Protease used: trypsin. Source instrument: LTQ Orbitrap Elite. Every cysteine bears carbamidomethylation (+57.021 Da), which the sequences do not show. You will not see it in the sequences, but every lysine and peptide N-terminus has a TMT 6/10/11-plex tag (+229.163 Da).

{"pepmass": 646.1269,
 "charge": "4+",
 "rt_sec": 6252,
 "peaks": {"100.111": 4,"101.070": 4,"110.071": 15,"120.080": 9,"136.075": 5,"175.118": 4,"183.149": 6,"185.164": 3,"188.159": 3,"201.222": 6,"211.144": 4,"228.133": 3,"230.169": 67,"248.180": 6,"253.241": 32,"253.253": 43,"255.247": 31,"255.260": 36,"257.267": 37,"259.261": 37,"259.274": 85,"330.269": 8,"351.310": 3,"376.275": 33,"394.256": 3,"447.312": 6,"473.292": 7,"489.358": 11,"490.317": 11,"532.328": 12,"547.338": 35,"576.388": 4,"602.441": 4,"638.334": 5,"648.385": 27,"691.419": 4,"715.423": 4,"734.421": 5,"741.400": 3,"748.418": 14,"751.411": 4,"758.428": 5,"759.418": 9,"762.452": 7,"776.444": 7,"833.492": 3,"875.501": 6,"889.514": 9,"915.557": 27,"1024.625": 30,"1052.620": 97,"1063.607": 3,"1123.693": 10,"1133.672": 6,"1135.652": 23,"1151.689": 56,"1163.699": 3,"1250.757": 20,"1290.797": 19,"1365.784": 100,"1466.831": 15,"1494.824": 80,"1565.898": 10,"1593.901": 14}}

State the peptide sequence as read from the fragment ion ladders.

For the precursor at m/z 646.1269 in charge state 4+, the neutral mass is 2580.478 Da.

y series read C-terminus first; origin at water plus a proton (19.018):
y1 376.275: +357.257 = K(+229.16)
y2 490.317: +114.042 = N
y3 547.338: +57.021 = G
y4 648.385: +101.047 = T
y5 776.444: +128.059 = Q
End of the y ladder to MH+: 1805.04 = residues left unassigned

We read the b series from the N-terminus, starting from a proton (1.007):
b? 915.557: +914.550 = residues left unassigned
b? 1052.620: +137.063 = H
b? 1151.689: +99.069 = V
b? 1250.757: +99.068 = V
b? 1365.784: +115.027 = D
b? 1494.824: +129.040 = E
b? 1593.901: +99.077 = V

The complement of y 776.444 lies 212.15 from b 1593.901: a mass that would fit L/I + V

Reading, N- to C-terminus: {914.550}HVVDEV{212.15}QTGNK (unresolved stretches are given as masses).

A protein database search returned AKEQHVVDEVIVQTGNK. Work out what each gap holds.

- [+229.1629]-AK[+229.1629]EQ: calculated 914.559, observed 914.550
- IV: calculated 212.152, observed 212.15
Peptide mass: 2580.484 Da (calculated).

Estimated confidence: 99%
Fragment assignments:
101.070  imm Q
110.071  imm H
228.133  internal-VQ
230.169  intact tag
376.275  y1
394.256  b3++
473.292  y2-NH3
490.317  y2
547.338  y3
648.385  y4
758.428  y5-H2O
759.418  y5-NH3
776.444  y5
915.557  b4
1024.625  a5
1052.620  b5
1123.693  a6
1133.672  b6-H2O
1151.689  b6
1250.757  b7
1365.784  b8
1466.831  a9
1494.824  b9
1565.898  a10
1593.901  b10